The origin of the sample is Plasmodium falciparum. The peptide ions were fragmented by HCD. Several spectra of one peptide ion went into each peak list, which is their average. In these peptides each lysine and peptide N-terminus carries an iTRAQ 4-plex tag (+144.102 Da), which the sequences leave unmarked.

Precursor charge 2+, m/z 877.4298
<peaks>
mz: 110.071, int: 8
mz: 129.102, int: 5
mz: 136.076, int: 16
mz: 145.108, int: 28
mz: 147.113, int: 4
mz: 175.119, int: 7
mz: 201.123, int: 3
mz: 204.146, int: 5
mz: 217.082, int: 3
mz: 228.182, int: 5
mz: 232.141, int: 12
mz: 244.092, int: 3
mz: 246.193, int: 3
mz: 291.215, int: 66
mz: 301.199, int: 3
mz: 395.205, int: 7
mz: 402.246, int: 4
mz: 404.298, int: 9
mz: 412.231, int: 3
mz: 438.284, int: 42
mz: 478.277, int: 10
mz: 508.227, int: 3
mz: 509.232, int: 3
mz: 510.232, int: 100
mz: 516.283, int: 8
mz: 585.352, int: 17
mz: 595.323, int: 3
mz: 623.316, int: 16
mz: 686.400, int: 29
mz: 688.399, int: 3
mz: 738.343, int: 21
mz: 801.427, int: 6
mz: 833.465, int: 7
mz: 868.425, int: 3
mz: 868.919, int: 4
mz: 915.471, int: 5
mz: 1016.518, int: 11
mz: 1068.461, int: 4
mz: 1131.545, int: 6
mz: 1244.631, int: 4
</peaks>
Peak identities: 136.076 is imm(Y); 145.108 is cleaved tag; 204.146 is a1; 217.082 is internal DT; 232.141 is b1; 291.215 is y1; 395.205 is b2; 438.284 is y2; 510.232 is b3; 585.352 is y3; 595.323 is a4; 623.316 is b4; 686.400 is y4; 738.343 is b5; 801.427 is y5; 868.425 is p-H2O++; 868.919 is p-NH3++; 915.471 is y6; 1016.518 is y7; 1068.461 is b8; 1131.545 is y8; 1244.631 is y9
Candidate peptides:
1) SYDIDTNDTFFK (confidence 99%)
Molecular formula: C74[13C]6H116N16[15N]2O26
Monoisotopic mass: 1752.8450 Da
Share of listed intensity explained: 82%
Stretches of unproven order: none